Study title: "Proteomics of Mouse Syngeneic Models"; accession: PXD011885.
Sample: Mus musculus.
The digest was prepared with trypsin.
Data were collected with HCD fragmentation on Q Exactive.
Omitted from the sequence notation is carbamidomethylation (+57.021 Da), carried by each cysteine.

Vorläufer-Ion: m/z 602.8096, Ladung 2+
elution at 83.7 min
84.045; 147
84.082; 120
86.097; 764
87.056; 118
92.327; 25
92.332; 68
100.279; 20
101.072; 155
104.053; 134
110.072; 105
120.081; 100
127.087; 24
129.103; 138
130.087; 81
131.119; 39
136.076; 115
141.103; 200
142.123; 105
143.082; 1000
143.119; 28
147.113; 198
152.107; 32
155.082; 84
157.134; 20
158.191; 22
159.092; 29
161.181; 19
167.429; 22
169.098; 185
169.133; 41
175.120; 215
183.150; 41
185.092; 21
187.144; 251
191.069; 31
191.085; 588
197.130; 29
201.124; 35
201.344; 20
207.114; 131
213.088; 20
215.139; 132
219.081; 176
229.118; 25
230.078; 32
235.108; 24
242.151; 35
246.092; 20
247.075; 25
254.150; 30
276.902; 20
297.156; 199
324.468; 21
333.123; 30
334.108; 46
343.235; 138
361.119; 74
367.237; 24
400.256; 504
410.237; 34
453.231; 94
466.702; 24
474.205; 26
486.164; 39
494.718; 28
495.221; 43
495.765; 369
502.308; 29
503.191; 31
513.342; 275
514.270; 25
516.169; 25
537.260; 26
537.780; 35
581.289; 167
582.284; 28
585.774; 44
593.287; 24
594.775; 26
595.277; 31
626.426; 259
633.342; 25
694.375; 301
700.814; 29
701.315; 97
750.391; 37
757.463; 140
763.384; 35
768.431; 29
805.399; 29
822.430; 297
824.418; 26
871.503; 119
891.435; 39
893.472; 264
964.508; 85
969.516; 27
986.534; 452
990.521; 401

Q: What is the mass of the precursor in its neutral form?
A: 1203.605 Da, calculated as (m/z − 1.00728) × 2.

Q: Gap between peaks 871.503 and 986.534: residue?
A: Difference 115.031, in line with aspartate (D) (residue mass 115.027).

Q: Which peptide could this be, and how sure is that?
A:
* SMDNMLLGPVK (99%)

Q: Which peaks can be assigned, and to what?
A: 84.082 is immonium K-NH3 | 86.097 is immonium L/I | 87.056 is immonium N | 104.053 is immonium M | 129.103 is y1-H2O | 130.087 is y1-NH3 | 147.113 is y1 | 191.085 is a2 | 219.081 is b2 | 254.150 is int(GPV) | 334.108 is b3 | 343.235 is y3 | 361.119 is int(MDN) | 367.237 is int(LGPV) | 400.256 is y4 | 474.205 is int(DNML) | 513.342 is y5 | 626.426 is y6 | 757.463 is y7 | 871.503 is y8 | 969.516 is y9-NH3 | 986.534 is y9

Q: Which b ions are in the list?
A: b2 and b3.

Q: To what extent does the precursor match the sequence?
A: Theoretical m/z 602.8069; mass error +4.5 ppm.